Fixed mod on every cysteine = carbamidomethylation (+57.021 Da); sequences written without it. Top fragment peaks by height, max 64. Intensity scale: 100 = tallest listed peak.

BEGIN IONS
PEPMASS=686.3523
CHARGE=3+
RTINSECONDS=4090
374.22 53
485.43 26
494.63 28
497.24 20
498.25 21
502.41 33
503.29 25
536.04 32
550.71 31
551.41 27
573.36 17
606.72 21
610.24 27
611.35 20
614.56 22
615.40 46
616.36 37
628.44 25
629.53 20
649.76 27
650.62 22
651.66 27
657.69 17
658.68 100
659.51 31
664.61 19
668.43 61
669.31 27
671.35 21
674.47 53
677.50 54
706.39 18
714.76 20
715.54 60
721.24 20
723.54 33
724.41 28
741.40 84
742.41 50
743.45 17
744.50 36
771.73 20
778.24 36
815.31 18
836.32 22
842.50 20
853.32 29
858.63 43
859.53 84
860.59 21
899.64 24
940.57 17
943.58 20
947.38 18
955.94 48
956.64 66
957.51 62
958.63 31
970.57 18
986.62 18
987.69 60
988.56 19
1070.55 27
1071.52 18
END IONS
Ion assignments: 374.22 = y3 | 497.24 = b5-H2O | 498.25 = b5-NH3 | 503.29 = y4 | 536.04 = b10²⁺ | 550.71 = y9²⁺ | 615.40 = y10²⁺ | 628.44 = b6 | 657.69 = b12²⁺ | 715.54 = y12²⁺ | 741.40 = b7 | 742.41 = b7 iso1 | 744.50 = y6 | 778.24 = b14²⁺ | 836.32 = y14²⁺ | 842.50 = b15²⁺ or y7-NH3 | 859.53 = y7 | 860.59 = y7 iso1 | 899.64 = b16²⁺ | 955.94 = b17²⁺ | 970.57 = y8-NH3 | 987.69 = y8 | 988.56 = y8 iso1 | 1070.55 = b10 | 1071.52 = b10 iso1
Assignment: EGAEQIISEIQN[+0.9840]QLQ[+0.9840]NLK
Match probability: 0.45
Alternatives: EGAEQIISEIQ[+0.9840]NQLQ[+0.9840]NLK - 0.25; EGAEQIISEIQN[+0.9840]Q[+0.9840]LQNLK - 0.05; EGAEQIISEIQN[+0.9840]QLQN[+0.9840]LK - 0.05
Too few site-determining ions to place the modification firmly.
From protein: Transition state regulatory protein AbrB (abrB, P08874)
Location: 79-96

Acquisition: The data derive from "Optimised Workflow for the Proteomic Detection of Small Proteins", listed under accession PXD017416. The biological source of the sample is Bacillus subtilis subsp. subtilis str. 168. Conditions of this sample: strain: 168 trp+; material: cells (intracellular proteins); extract: Lys-C digest; method: LTQ Orbitrap Elite, CID. The experiment used CID for fragmentation. Fragment tolerance: 0.5 m/z.